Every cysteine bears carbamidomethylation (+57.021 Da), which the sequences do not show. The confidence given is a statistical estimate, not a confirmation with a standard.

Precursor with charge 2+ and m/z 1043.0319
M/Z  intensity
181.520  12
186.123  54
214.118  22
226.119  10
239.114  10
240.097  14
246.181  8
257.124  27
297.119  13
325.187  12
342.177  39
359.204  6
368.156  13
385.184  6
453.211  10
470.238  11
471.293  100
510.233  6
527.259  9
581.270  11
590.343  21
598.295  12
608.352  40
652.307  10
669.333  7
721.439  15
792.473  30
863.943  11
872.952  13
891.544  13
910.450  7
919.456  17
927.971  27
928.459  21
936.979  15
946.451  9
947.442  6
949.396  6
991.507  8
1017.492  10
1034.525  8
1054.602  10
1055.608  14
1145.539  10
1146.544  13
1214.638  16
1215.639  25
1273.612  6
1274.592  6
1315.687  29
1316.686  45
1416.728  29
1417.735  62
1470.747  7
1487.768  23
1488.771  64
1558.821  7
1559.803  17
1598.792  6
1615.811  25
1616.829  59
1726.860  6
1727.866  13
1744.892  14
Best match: NVQQGAATTCYVALHPQVK 99%
Modifications: only the fixed ones | Formula: C90H145N27O28S | Mass error: +0.9 ppm | Backbone bonds with an ion: 15 of 18 | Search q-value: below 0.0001
Peak assignments:
a2: 186.12
b2: 214.12
internal PQ: 226.12
y2: 246.18
internal QQ: 257.12
internal PQV: 325.19
b3: 342.18
internal QQGA: 385.18
b4-NH3: 453.21
b4: 470.24
y4: 471.29
b5-NH3: 510.23
b5: 527.26
b6-NH3: 581.27
b6: 598.30
y5: 608.35
b7-NH3: 652.31
b7: 669.33
y6: 721.44
y7: 792.47
y16-NH3++: 863.94
y8: 891.54
y17-NH3++: 927.97
p-NH3++: 1034.53
y9: 1054.60
y10: 1214.64
y11: 1315.69
y11 isotope: 1316.69
y12: 1416.73
y13-NH3: 1470.75
y13: 1487.77
y14: 1558.82
y15-NH3: 1598.79
y16-NH3: 1726.86
y16-NH3 isotope: 1727.87

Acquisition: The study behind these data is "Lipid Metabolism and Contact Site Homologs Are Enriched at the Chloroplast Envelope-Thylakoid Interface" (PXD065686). The biological source of the sample is Lathyrus oleraceus. Experimental condition: material: chloroplast membrane fraction; extract: sucrose gradient membrane fraction, in-gel tryptic digest. The digestion used trypsin. Data were collected on Orbitrap Eclipse.